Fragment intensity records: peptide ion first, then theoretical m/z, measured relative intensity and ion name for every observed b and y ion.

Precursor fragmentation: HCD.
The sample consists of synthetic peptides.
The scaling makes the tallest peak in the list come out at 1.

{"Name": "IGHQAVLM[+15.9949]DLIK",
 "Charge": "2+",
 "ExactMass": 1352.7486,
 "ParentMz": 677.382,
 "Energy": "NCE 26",
 "mzs": [147.113,260.197,308.172,373.281,436.230,491.245,507.267,547.787,592.329,606.336,620.840,635.343,719.420,748.427,847.496,918.533,981.482,1046.591,1094.566,1207.650],
 "intensities": [0.23,0.09,0.41,0.09,0.27,0.09,0.18,0.09,1.00,0.18,0.32,0.09,0.09,0.18,0.18,0.36,0.09,0.27,0.09,0.09],
 "ann": ["y1","y2","b3","y3","b4","b9^2","b5","b10^2","y10^2","b6","y11^2","y5","b7","y6","y7","y8","b9","y9","b10","b11"]}

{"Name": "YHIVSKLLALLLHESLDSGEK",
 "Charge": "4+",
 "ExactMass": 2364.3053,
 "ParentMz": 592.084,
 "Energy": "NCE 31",
 "mzs": [147.113,301.130,364.708,414.214,420.209,421.250,477.792,501.230,501.313,513.282,535.236,544.328,557.772,569.853,589.340,600.314,614.314,618.351,626.395,648.320,649.375,651.374,670.856,682.937,689.068,706.375,728.409,734.755,762.917,819.459,841.493,864.395,883.507,927.023,1001.453,1114.537],
 "intensities": [0.18,1.00,0.03,0.41,0.35,0.15,0.06,0.29,0.06,0.21,0.09,0.06,0.18,0.09,0.09,0.15,0.18,0.18,0.12,0.06,0.18,0.12,0.26,0.03,0.35,0.74,0.15,0.03,0.59,0.24,0.06,0.38,0.03,0.12,0.29,0.09],
 "ann": ["y1","b2","b6^2","b3","y4","b7^2","b8^2","y9^2","b13^3","b4","y5","b14^3","y10^2","b10^2","y16^3","b5","y11^2","y17^3","b11^2","y6","b17^3","y18^3","y12^2","b12^2","y19^3","y13^2","b6","y20^3","y14^2","y15^2","b7","y8","y16^2","y17^2","y9","y10"]}

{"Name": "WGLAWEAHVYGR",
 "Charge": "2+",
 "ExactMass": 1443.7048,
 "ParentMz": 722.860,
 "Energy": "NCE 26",
 "mzs": [175.119,232.140,244.108,357.192,395.204,416.209,428.229,494.272,509.249,544.767,601.309,614.309,629.820,631.331,702.368,743.351,814.388,831.411,951.447,1017.490,1050.516,1088.527,1201.611,1213.579,1258.633,1270.600],
 "intensities": [0.05,0.16,0.51,0.45,0.36,0.01,0.26,0.23,0.18,0.43,0.41,0.12,0.44,0.42,0.60,0.09,0.08,0.85,0.14,1.00,0.13,0.56,0.08,0.06,0.12,0.02],
 "ann": ["y1","y2","b2","b3","y3","y7^2","b4","y4","y8^2","y9^2","y10^2","b5","y11^2","y5","y6","b6","b7","y7","b8","y8","b9","y9","y10","b10","y11","b11"]}

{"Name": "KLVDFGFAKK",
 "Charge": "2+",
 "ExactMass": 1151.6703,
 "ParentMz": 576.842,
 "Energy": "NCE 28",
 "mzs": [147.113,242.186,275.208,341.255,346.245,456.282,493.313,512.795,550.335,603.350,660.372,697.403,807.440,812.430,878.477,911.499,1006.572,1024.583],
 "intensities": [0.23,0.13,0.10,0.10,0.06,0.17,0.02,0.11,0.11,0.05,0.03,0.40,0.12,0.44,0.28,1.00,0.22,0.68],
 "ann": ["y1","b2","y2","b3","y3","b4","y4","y9^2","y5","b5","b6","y6","b7","y7","b8","y8","b9","y9"]}

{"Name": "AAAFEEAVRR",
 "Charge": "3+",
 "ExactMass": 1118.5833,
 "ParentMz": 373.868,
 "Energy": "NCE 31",
 "mzs": [143.081,175.119,214.119,251.166,315.688,380.209,430.288,453.743,489.262,501.326,524.780,630.368,759.411],
 "intensities": [0.20,0.33,0.02,0.08,0.13,0.20,0.02,0.52,1.00,0.03,0.39,0.04,0.04],
 "ann": ["b2","y1","b3","y4^2","y5^2","y6^2","y3","y7^2","y8^2","y4","y9^2","y5","y6"]}

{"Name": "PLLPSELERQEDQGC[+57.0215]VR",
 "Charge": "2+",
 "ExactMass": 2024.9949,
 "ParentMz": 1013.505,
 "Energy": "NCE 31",
 "mzs": [175.119,211.144,324.228,491.239,574.267,619.298,695.331,734.325,851.894,863.368,908.436,1147.527,1292.684,1407.711],
 "intensities": [0.16,0.20,0.04,0.03,0.07,1.00,0.09,0.10,0.08,0.02,0.08,0.03,0.03,0.65],
 "ann": ["y1","b2","b3","y4","y9^2","y5","y11^2","y6","y14^2","y7","y15^2","y9","b11","b12"]}

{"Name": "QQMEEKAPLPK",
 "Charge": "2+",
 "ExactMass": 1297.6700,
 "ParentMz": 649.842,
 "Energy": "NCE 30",
 "mzs": [147.113,244.166,257.124,357.250,388.165,454.302,517.208,521.784,525.340,585.813,653.434,774.345,782.477,845.382,911.520,1042.560,1055.519,1170.619],
 "intensities": [0.08,1.00,0.13,0.04,0.02,0.18,0.01,0.09,0.12,0.03,0.11,0.01,0.14,0.05,0.17,0.27,0.09,0.02],
 "ann": ["y1","y2","b2","y3","b3","y4","b4","y9^2","y5","y10^2","y6","b6","y7","b7","y8","y9","b9","y10"]}